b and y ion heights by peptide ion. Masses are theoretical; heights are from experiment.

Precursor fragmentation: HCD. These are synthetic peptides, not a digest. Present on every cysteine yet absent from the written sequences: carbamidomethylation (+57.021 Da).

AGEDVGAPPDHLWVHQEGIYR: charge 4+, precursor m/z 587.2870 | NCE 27
#1 1187.596 7 [y9]
#2 1045.016 4 [y18++]
#3 1001.516 4 [y8]
#4 987.503 2 [y17++]
#5 937.968 61 [y16++]
#6 909.458 10 [y15++]
#7 902.448 15 [y7]
#8 873.939 239 [y14++]
#9 825.413 103 [y13++]
#10 791.376 3 [b15++]
#11 776.886 13 [y12++]
#12 765.389 31 [y6]
#13 759.035 21 [y20+++]
#14 740.027 11 [y19+++]
#15 719.373 28 [y11++]
#16 697.013 62 [y18+++]
#17 658.671 111 [y17+++]
#18 650.844 11 [y10++]
#19 637.330 20 [y5]
#20 625.648 327 [y16+++]
#21 606.641 60 [y15+++]
#22 600.262 16 [b7]
#23 594.301 14 [y9++]
#24 582.962 999 [y14+++]
#25 550.611 31 [y13+++]
#26 529.225 14 [b6]
#27 518.260 4 [y12+++]
#28 508.288 18 [y4]
#29 501.262 7 [y8++]
#30 479.918 7 [y11+++]
#31 472.204 52 [b5]
#32 451.728 27 [y7++]
#33 383.198 6 [y6++]
#34 373.135 97 [b4]
#35 338.182 4 [y2]
#36 258.108 55 [b3]
#37 175.119 7 [y1]
#38 129.066 69 [b2]

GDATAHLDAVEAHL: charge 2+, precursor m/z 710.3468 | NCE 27
#1 1176.601 42 [y11]
#2 1151.533 979 [b12]
#3 1080.496 423 [b11]
#4 1075.553 193 [y10]
#5 1004.516 473 [y9]
#6 951.453 273 [b10]
#7 867.457 488 [y8]
#8 852.385 171 [b9]
#9 781.348 235 [b8]
#10 754.373 441 [y7]
#11 681.836 59 [y13++]
#12 666.321 345 [b7]
#13 644.799 999 [b13++]
#14 639.346 220 [y6]
#15 624.323 718 [y12++]
#16 588.804 243 [y11++]
#17 576.270 50 [b12++]
#18 568.309 77 [y5]
#19 553.237 423 [b6]
#20 540.751 76 [b11++]
#21 538.280 279 [y10++]
#22 502.762 677 [y9++]
#23 476.230 20 [b10++]
#24 469.241 242 [y4]
#25 434.232 33 [y8++]
#26 416.178 108 [b5]
#27 345.140 145 [b4]
#28 340.198 451 [y3]
#29 269.161 951 [y2]
#30 244.093 126 [b3]
#31 173.056 24 [b2]
#32 132.102 21 [y1]

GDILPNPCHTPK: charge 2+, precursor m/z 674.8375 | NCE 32
#1 1105.510 9 [b10]
#2 1063.535 64 [y9]
#3 1004.462 7 [b9]
#4 950.451 999 [y8]
#5 853.398 69 [y7]
#6 739.356 448 [y6]
#7 642.303 22 [y5]
#8 588.813 9 [y10++]
#9 532.271 103 [y9++]
#10 496.277 5 [b5]
#11 482.272 39 [y4]
#12 475.729 388 [y8++]
#13 427.203 31 [y7++]
#14 399.224 48 [b4]
#15 370.181 24 [y6++]
#16 345.213 56 [y3]
#17 286.140 700 [b3]
#18 244.166 109 [y2]
#19 173.056 22 [b2]
#20 147.113 37 [y1]

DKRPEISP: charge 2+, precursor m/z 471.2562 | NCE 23
#1 826.442 817 [b7]
#2 739.410 506 [b6]
#3 626.326 173 [b5]
#4 542.282 27 [y5]
#5 413.725 577 [b7++]
#6 400.230 167 [b3]
#7 370.208 64 [b6++]
#8 244.129 172 [b2]
#9 203.103 538 [y2]
#10 116.071 999 [y1]

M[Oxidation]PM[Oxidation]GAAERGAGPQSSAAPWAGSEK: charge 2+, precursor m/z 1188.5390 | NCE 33
#1 1602.700 187 [b17]
#2 1372.649 73 [y14]
#3 1115.021 40 [y23++]
#4 1090.516 58 [y11]
#5 1066.495 69 [y22++]
#6 1004.429 47 [b10]
#7 1003.484 51 [y10]
#8 992.977 53 [y21++]
#9 978.938 38 [b20++]
#10 916.452 68 [y9]
#11 845.415 192 [y8]
#12 828.908 34 [y17++]
#13 801.854 71 [b17++]
#14 774.378 999 [y7]
#15 677.325 68 [y6]
#16 491.246 328 [y5]
#17 420.209 257 [y4]
#18 363.187 75 [y3]
#19 276.155 22 [y2]
#20 245.095 27 [b2]
#21 147.113 33 [y1]

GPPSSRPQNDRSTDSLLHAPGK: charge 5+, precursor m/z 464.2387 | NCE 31
#1 848.406 68 [b16++]
#2 819.913 31 [y15++]
#3 689.351 410 [y19+++]
#4 679.352 66 [b7]
#5 673.000 101 [b19+++]
#6 660.340 106 [y18+++]
#7 622.367 64 [y6]
#8 582.299 20 [b6]
#9 579.296 54 [y16+++]
#10 565.940 33 [b16+++]
#11 509.283 293 [y5]
#12 469.259 14 [y9++]
#13 427.902 20 [y12+++]
#14 411.745 101 [y8++]
#15 372.224 410 [y4]
#16 368.229 18 [y7++]
#17 311.687 107 [y6++]
#18 301.187 999 [y3]
#19 255.145 393 [y5++]
#20 252.134 15 [b3]
#21 204.134 190 [y2]
#22 155.081 541 [b2]
#23 147.113 313 [y1]

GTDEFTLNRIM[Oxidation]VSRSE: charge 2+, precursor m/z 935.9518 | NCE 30
#1 1147.574 53 [b10]
#2 1034.490 101 [b9]
#3 862.425 186 [b15++]
#4 856.917 66 [y14++]
#5 837.413 74 [y7]
#6 818.909 209 [b14++]
#7 799.404 999 [y13++]
#8 734.882 341 [y12++]
#9 724.329 51 [y6]
#10 661.348 55 [y11++]
#11 651.262 49 [b6]
#12 577.294 100 [y5]
#13 550.214 46 [b5]
#14 478.226 164 [y4]
#15 403.146 115 [b4]
#16 391.194 91 [y3]
#17 274.103 85 [b3]
#18 235.092 63 [y2]
#19 159.076 30 [b2]
#20 148.060 40 [y1]

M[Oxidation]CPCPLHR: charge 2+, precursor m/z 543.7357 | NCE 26
#1 939.429 33 [y7]
#2 779.398 999 [y6]
#3 775.294 20 [b6]
#4 682.345 37 [y5]
#5 565.157 50 [b4]
#6 522.315 154 [y4]
#7 470.218 42 [y7++]
#8 425.262 8 [y3]
#9 405.126 13 [b3]
#10 390.203 199 [y6++]
#11 312.178 57 [y2]
#12 308.073 429 [b2]
#13 175.119 99 [y1]

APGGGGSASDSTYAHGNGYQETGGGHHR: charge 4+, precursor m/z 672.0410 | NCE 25
#1 1101.471 109 [y21++]
#2 1065.952 145 [y20++]
#3 982.904 98 [b21++]
#4 921.407 112 [y17++]
#5 918.383 136 [b20++]
#6 872.040 104 [y27+++]
#7 870.883 94 [y16++]
#8 854.353 320 [b19++]
#9 850.391 172 [y8]
#10 839.689 999 [y26+++]
#11 837.682 163 [b27+++]
#12 820.682 183 [y25+++]
#13 801.675 99 [y24+++]
#14 789.351 146 [y15++]
#15 782.667 160 [y23+++]
#16 772.822 206 [b18++]
#17 757.311 99 [b10]
#18 753.833 258 [y14++]
#19 734.650 169 [y21+++]
#20 721.349 267 [y7]
#21 710.971 365 [y20+++]
#22 685.303 316 [y13++]
#23 658.779 143 [b15++]
#24 656.792 142 [y12++]
#25 643.618 121 [y18+++]
#26 620.301 473 [y6]
#27 614.607 129 [y17+++]
#28 563.280 135 [y5]
#29 526.570 95 [y15+++]
#30 361.178 305 [y7++]
#31 312.178 132 [y2]
#32 310.654 110 [y6++]
#33 283.140 114 [b4]
#34 282.143 88 [y5++]
#35 226.119 92 [b3]
#36 175.119 158 [y1]
#37 169.097 366 [b2]

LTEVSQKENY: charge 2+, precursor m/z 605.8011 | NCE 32
#1 1097.511 170 [y9]
#2 996.463 398 [y8]
#3 915.478 172 [b8]
#4 867.421 533 [y7]
#5 768.352 999 [y6]
#6 681.320 184 [y5]
#7 553.262 617 [y4]
#8 530.282 67 [b5]
#9 515.264 108 [b9++]
#10 443.250 98 [b4]
#11 344.182 394 [b3]
#12 296.124 149 [y2]
#13 215.139 637 [b2]
#14 182.081 424 [y1]

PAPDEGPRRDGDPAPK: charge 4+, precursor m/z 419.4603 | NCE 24
#1 716.334 33 [b14++]
#2 632.289 227 [b12++]
#3 526.594 315 [y15+++]
#4 502.915 999 [y14+++]
#5 477.892 266 [b14+++]
#6 454.213 48 [b13+++]
#7 432.221 255 [y12+++]
#8 421.862 344 [b12+++]
#9 412.255 409 [y4]
#10 389.207 92 [y11+++]
#11 381.177 64 [b4]
#12 244.166 220 [y2]
#13 169.097 272 [b2]
#14 147.113 34 [y1]

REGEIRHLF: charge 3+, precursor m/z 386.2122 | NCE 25
#1 741.400 78 [b6]
#2 685.414 10 [y5]
#3 572.330 21 [y4]
#4 496.275 448 [b8++]
#5 472.215 224 [b4]
#6 439.733 999 [b7++]
#7 371.204 247 [b6++]
#8 343.211 160 [y5++]
#9 343.172 12 [b3]
#10 279.170 79 [y2]
#11 166.086 271 [y1]